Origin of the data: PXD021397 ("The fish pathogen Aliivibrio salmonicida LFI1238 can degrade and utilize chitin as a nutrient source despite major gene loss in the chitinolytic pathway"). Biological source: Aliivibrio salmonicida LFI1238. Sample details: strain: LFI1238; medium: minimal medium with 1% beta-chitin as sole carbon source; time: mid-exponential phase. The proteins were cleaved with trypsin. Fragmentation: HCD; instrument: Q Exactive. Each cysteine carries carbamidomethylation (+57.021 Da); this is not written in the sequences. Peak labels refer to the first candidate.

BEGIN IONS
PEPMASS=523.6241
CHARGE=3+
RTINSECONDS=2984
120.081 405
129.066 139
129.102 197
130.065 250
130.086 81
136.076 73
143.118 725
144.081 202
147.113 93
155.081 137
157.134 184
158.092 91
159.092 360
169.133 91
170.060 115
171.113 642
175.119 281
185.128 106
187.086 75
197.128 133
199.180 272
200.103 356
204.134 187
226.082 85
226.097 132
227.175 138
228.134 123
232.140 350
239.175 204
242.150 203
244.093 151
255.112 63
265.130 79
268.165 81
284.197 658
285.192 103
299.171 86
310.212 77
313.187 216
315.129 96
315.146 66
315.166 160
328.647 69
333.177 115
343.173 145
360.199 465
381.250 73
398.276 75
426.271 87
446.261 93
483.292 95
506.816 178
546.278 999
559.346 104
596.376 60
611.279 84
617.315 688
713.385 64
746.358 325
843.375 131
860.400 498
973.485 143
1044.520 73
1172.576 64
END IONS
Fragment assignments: 175.119 -> y1, 232.140 -> y2, 360.199 -> y3, 546.278 -> y4, 617.315 -> y5, 746.358 -> y6, 860.400 -> y7, 973.485 -> y8, 1044.520 -> y9, 1172.576 -> y11, 171.113 -> b2, 284.197 -> b3, 596.376 -> b7, 158.092 -> y1-NH3, 343.173 -> y3-NH3, 265.130 -> y4-NH3²⁺, 843.375 -> y7-NH3, 143.118 -> a2, 129.066 -> int GA, 157.134 -> int AL-CO, 185.128 -> int AL, 199.180 -> int LL-CO, 200.103 -> int GAA, 226.082 -> int NE-H2O, 227.175 -> int LL, 228.134 -> int LN, 242.150 -> int LGA, 244.093 -> int NE, 299.171 -> int ALN, 313.187 -> int LGAA, 315.129 -> int NEA, 315.146 -> int WQ, 159.092 -> imm(W)
Best hit: GLLLGAALNEAWQGR [very strong]
Mods: none
Calculated mass: 1567.8471 Da
Matched intensity: 70%
Cleavages seen: 12 of 14
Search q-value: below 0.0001
Organism: Aliivibrio salmonicida
Precursor neutral mass: 1567.850 Da